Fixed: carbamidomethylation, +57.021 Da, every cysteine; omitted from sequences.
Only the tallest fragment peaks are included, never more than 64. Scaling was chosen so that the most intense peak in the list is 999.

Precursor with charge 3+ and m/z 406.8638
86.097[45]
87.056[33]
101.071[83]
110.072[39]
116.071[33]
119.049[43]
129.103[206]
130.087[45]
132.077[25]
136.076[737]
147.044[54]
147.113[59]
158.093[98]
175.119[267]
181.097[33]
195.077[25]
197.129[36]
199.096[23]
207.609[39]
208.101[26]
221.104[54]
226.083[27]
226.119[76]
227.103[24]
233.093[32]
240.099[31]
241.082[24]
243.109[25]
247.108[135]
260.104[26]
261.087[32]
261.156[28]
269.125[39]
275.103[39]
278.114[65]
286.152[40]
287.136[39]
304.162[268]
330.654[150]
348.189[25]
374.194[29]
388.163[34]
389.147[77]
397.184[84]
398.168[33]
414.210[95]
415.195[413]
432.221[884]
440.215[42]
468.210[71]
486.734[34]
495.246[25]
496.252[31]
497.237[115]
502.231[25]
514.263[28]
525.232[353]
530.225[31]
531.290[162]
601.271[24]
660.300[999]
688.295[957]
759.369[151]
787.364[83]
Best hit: [Acetyl]-DEKMQLAGER
Assignment confidence: 0.99
Formula: C49H83N15O19S
Intensity explained: 36%
Cleavages seen: 6 of 9
Stretches of unproven order: E2-K3, M4-L6
Marked peaks:
86.10 Imm-L/I
101.07 Imm-Q
158.09 y1-NH3
175.12 y1
181.10 y3++
199.10 b3-H2O++
207.61 y4-H2O++
208.10 b3++
286.15 y2-H2O
287.14 y2-NH3
304.16 y2
397.18 b3-H2O
398.17 b3-NH3
414.21 y4-H2O
415.20 b3
432.22 y4
531.29 y9++
759.37 a6
787.36 b6

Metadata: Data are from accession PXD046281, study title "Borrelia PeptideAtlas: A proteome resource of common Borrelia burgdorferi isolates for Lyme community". The analysed material came from Borreliella burgdorferi. Conditions of this sample: run type: fraction series; strain: B31-5A4; extract: total proteome, high pH reversed-phase fractionation; fraction: fraction 7.